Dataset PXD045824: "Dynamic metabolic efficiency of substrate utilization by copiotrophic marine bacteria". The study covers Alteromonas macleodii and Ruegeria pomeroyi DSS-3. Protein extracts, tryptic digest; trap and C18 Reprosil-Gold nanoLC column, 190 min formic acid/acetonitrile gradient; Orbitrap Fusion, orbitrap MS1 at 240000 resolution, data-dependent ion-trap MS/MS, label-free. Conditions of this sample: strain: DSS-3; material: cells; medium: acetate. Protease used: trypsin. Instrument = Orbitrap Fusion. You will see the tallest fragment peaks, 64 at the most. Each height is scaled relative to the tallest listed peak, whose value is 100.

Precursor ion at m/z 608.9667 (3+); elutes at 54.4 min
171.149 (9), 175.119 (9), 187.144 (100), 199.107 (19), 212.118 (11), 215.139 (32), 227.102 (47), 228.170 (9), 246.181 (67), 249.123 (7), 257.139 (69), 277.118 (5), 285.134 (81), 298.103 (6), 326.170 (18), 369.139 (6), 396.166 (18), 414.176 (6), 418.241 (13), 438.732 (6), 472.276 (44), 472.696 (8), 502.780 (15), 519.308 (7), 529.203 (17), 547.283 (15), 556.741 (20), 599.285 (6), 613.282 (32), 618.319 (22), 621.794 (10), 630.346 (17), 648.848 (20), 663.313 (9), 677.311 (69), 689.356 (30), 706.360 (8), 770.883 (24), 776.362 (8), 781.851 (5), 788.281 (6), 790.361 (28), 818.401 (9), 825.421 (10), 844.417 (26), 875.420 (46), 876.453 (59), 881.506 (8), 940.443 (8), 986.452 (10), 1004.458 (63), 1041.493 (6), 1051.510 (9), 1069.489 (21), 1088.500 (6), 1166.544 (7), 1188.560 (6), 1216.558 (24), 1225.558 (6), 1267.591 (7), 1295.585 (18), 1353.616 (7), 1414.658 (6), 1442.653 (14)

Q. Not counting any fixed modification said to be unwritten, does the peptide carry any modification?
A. Negative.

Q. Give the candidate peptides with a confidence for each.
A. HFEDSGDRPALQPEVK (firm)

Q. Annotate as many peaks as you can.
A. internal-PE-28 (199.107); internal-PE (227.102); y2-18 (228.170); y2 (246.181); internal-FE-28 (249.123); a2 (257.139); internal-FE (277.118); b2 (285.134); internal-PEV (326.170); b3-18 (396.166); b3 (414.176); y4 (472.276); b8^2 (472.696); y9^2 (519.308); b4 (529.203); b10^2 (556.741); b11^2 (613.282); y12^2 (648.848); b12^2 (677.311); y13^2 (706.360); y14^2 (770.883); b14-17^2 (781.851); b7 (788.281); b14^2 (790.361); y15^2 (844.417); y8 (881.506); b11 (1225.558); b12 (1353.616)
Apparently also in the isolation window: TLEGEAAETAAR, charge 2, m/z 609.80; its peaks: y1 (175.119); b2 (215.139); y4 (418.241); y5 (547.283); y6 (618.319); y7 (689.356); y8 (818.401); y9 (875.420); y10 (1004.458)